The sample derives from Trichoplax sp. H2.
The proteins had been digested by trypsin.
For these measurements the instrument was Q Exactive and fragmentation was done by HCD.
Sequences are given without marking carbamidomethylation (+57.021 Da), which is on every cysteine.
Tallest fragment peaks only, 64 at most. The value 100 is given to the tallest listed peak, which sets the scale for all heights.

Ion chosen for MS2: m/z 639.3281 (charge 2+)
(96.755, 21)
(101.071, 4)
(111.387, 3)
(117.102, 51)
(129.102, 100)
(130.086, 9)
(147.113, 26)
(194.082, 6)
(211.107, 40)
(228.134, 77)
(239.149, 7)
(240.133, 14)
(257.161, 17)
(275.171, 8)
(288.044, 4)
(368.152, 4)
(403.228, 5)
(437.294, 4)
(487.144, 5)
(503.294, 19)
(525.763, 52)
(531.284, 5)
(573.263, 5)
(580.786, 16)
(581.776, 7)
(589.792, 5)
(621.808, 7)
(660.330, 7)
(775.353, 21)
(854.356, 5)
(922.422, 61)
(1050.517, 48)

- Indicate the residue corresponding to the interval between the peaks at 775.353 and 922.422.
  The two peaks differ by 147.069; this matches phenylalanine (F), residue mass 147.068.

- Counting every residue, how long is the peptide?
  It contains 10 residues.

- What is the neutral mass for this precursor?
  1276.642 Da, where the mass equals 2 times (m/z − 1.00728).

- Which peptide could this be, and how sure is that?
  1. VQKFDEQQQK: high

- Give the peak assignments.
  101.071,imm. Q
129.102,y1-H2O
130.086,y1-NH3
147.113,y1
211.107,b2-NH3
228.134,b2
257.161,y2-H2O
275.171,y2
403.228,y3
503.294,b4
525.763,y8²⁺
531.284,y4
580.786,y9-H2O²⁺
589.792,y9²⁺
660.330,y5
775.353,y6
922.422,y7
1050.517,y8

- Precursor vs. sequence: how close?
  The deviation from the calculated m/z of 639.3279 is +0.4 ppm.

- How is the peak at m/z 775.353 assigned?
  m/z 775.353 is labelled y6, which refers to the last 6 residues (DEQQQK), charge 1+.